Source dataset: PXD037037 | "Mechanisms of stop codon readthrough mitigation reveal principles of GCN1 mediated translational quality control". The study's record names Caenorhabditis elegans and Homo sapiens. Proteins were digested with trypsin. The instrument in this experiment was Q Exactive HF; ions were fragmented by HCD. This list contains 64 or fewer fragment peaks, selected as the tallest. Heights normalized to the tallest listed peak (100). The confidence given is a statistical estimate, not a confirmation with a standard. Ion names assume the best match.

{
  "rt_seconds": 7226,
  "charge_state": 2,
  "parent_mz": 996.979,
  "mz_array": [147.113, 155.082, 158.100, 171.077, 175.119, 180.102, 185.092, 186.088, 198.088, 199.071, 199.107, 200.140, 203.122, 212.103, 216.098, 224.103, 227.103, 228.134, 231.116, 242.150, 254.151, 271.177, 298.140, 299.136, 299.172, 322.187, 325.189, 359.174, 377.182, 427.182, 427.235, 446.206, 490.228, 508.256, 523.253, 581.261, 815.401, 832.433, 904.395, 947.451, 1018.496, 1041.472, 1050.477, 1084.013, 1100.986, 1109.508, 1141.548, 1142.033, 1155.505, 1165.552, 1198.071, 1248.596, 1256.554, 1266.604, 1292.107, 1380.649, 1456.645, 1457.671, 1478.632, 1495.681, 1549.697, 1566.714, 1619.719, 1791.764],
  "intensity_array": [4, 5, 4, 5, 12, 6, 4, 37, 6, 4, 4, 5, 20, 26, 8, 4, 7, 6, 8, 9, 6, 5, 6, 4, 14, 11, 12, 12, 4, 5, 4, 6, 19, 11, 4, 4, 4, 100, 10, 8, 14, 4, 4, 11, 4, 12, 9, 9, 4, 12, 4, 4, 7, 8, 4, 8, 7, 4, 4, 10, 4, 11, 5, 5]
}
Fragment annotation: 175.119 -> y1+; 186.088 -> b2+; 198.088 -> int NT-H2O; 200.140 -> int NI-CO; 212.103 -> int PN; 216.098 -> int NT; 228.134 -> int NI; 242.150 -> int IQ; 271.177 -> a3+; 299.172 -> b3+; 322.187 -> y2+; 325.189 -> int PNI; 427.235 -> b4+; 508.256 -> y4+; 815.401 -> y7-NH3+; 832.433 -> y7+; 947.451 -> y8+; 1018.496 -> y9+; 1165.552 -> y10+; 1248.596 -> y11-H2O+; 1266.604 -> y11+; 1380.649 -> y12+; 1478.632 -> y13-NH3+; 1495.681 -> y13+; 1549.697 -> y14-NH3+; 1566.714 -> y14+
Candidate peptides: {"ANIQADNTFADPNIGEFR": 0.99}
Mods: none | Molecular formula: C86H129N25O30 | Monoisotopic mass: 1991.9337 Da | Intensity explained: 59% | Bond coverage: 13 of 17 | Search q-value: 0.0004 | Source protein: Semaphorin-2A (mab-20, Q95XP4) | Protein's organism: Caenorhabditis elegans | Measured neutral mass: 1991.943 Da | Order not shown by the fragments: A1-N2, P12-I14, G15-E16